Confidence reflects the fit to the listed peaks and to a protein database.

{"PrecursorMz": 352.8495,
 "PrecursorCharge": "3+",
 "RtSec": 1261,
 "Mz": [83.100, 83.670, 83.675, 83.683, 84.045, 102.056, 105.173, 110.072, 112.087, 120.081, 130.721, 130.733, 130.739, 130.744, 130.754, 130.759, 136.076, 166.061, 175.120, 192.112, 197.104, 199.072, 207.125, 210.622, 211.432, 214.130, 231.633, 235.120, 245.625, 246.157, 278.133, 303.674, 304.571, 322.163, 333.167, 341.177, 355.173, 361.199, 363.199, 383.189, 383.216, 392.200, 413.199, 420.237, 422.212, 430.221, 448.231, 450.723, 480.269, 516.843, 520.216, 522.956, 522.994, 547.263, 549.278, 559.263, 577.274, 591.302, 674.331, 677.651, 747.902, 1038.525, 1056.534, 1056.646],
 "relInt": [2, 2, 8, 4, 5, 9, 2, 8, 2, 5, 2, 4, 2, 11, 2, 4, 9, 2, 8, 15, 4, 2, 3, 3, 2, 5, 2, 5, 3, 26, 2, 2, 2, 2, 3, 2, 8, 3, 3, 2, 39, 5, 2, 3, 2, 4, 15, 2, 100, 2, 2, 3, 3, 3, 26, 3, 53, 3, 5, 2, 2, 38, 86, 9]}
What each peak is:
84.045	immonium E-H2O
102.056	immonium E
110.072	immonium H
112.087	immonium R-NH3
120.081	immonium F
175.120	y1
192.112	y3^2
197.104	b2-NH3
207.125	internal PH-CO
214.130	b2
235.120	internal PH
246.157	y2
361.199	b3
383.216	y3
420.237	a4
422.212	y7^2
430.221	b4-H2O
448.231	b4
480.269	y4
549.278	a5
559.263	b5-H2O
577.274	b5
591.302	y5-H2O
674.331	b6
1056.534	precursor
Proposed peptide: GRFSEPHAR
Reliability: 99%
Modifications: none | Mass error: +0.6 ppm | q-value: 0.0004 | Measured neutral mass: 1055.527 Da | Order not shown by the fragments: G1-R2

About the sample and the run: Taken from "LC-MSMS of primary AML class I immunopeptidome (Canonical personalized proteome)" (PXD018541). Sample source (organism): Homo sapiens. The sample: material: xenograft tumor from NSG mouse; clinical group: acute myeloid leukemia; extract: MHC class I peptides. Peptides analyzed as is, no protease digest. Analysis was carried out on Q Exactive HF.